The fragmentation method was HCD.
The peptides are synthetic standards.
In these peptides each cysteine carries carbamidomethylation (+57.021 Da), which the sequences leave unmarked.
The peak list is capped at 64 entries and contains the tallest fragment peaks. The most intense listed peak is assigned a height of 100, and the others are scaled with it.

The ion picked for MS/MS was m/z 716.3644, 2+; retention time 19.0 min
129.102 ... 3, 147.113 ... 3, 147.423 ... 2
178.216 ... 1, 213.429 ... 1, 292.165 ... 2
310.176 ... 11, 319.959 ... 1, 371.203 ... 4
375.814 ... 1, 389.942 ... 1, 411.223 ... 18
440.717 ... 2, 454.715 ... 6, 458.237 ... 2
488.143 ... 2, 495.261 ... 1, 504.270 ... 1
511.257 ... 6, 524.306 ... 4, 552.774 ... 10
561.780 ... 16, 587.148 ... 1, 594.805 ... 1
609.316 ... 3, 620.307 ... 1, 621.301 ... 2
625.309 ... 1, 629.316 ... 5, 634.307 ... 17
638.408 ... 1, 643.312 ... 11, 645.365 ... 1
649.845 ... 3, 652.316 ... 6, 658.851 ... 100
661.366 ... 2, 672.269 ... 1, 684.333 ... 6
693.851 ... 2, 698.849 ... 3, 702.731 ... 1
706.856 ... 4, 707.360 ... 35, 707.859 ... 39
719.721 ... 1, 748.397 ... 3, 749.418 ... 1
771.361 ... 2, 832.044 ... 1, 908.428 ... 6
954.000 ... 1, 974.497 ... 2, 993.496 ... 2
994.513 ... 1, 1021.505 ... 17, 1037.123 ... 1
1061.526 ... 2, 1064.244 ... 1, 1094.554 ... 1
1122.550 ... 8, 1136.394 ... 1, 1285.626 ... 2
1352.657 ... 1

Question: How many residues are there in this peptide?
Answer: The peptide has 12 residues.

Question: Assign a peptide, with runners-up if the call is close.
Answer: DVRSPESHITYK
Match confidence: 99%

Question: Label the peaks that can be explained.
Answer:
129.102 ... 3 [y1-H2O], 147.113 ... 3 [y1], 147.423 ... 2 [n/a]
178.216 ... 1 [n/a], 213.429 ... 1 [n/a], 292.165 ... 2 [y2-H2O]
310.176 ... 11 [y2], 319.959 ... 1 [n/a], 371.203 ... 4 [b3]
375.814 ... 1 [n/a], 389.942 ... 1 [n/a], 411.223 ... 18 [y3]
440.717 ... 2 [n/a], 454.715 ... 6 [b8++], 458.237 ... 2 [b4]
488.143 ... 2 [n/a], 495.261 ... 1 [n/a], 504.270 ... 1 [n/a]
511.257 ... 6 [b9++], 524.306 ... 4 [y4], 552.774 ... 10 [b10-H2O++]
561.780 ... 16 [b10++], 587.148 ... 1 [n/a], 594.805 ... 1 [n/a]
609.316 ... 3 [y10++], 620.307 ... 1 [n/a], 621.301 ... 2 [n/a]
625.309 ... 1 [n/a], 629.316 ... 5 [n/a], 634.307 ... 17 [b11-H2O++]
638.408 ... 1 [n/a], 643.312 ... 11 [b11++], 645.365 ... 1 [n/a]
649.845 ... 3 [y11-H2O++], 652.316 ... 6 [n/a], 658.851 ... 100 [y11++]
661.366 ... 2 [y5], 672.269 ... 1 [n/a], 684.333 ... 6 [b6]
693.851 ... 2 [n/a], 698.849 ... 3 [n/a], 702.731 ... 1 [n/a]
706.856 ... 4 [n/a], 707.360 ... 35 [precursor-H2O++], 707.859 ... 39 [precursor-H2O++ iso1]
719.721 ... 1 [n/a], 748.397 ... 3 [y6], 749.418 ... 1 [n/a]
771.361 ... 2 [b7], 832.044 ... 1 [n/a], 908.428 ... 6 [b8]
954.000 ... 1 [n/a], 974.497 ... 2 [y8], 993.496 ... 2 [n/a]
994.513 ... 1 [n/a], 1021.505 ... 17 [b9], 1037.123 ... 1 [n/a]
1061.526 ... 2 [y9], 1064.244 ... 1 [n/a], 1094.554 ... 1 [a10]
1122.550 ... 8 [b10], 1136.394 ... 1 [n/a], 1285.626 ... 2 [b11]
1352.657 ... 1 [n/a]